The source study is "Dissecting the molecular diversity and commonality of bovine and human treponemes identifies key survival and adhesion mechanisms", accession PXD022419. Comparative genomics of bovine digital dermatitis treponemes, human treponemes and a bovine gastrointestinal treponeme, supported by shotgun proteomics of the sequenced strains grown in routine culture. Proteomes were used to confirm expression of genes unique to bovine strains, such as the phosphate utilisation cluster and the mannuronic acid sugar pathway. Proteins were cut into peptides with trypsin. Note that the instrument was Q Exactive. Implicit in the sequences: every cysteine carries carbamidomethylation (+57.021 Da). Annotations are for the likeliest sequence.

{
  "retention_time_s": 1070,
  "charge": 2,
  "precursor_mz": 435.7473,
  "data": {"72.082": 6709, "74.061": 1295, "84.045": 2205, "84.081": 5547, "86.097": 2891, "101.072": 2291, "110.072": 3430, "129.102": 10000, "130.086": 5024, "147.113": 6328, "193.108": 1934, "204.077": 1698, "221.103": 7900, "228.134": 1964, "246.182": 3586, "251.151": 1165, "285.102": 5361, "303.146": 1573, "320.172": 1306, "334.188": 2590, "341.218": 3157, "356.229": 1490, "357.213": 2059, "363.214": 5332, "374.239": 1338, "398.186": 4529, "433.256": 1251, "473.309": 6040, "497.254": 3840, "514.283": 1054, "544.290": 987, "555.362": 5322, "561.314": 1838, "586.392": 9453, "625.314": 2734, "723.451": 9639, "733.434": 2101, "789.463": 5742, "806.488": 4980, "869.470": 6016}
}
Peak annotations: 129.10 is y1-H2O | 723.45 is y6 | 586.39 is y5 | 221.10 is b2-CH4SO | 72.08 is Imm-V | 147.11 is y1 | 473.31 is y4 | 84.08 is Imm-K-NH3 | 285.10 is b2 | 130.09 is y1-NH3 | 398.19 is b3 | 497.25 is b4 | 246.18 is y2 | 110.07 is Imm-H | 341.22 is internal IVQ | 86.10 is Imm-L/I | 625.31 is b5 | 334.19 is b3-CH4SO | 101.07 is Imm-Q | 84.05 is Imm-Q-NH3 | 357.21 is y3-NH3 | 228.13 is internal VQ | 561.31 is b5-CH4SO | 356.23 is y3-H2O | 374.24 is y3 | 433.26 is b4-CH4SO | 251.15 is internal HI
Assignment: M[Oxidation]HIVQVK, 99%
Formula: C38H67N11O10S | Monoisotopic mass: 869.4793 Da | Precursor error: +0.8 ppm | Bonds covered: 6 of 6 | Source protein: ABC transporter, ATP-binding protein (TPHV1_170024, A0A0B7GS59) | Precursor neutral mass: 869.480 Da | Order not fixed by the main ion series: none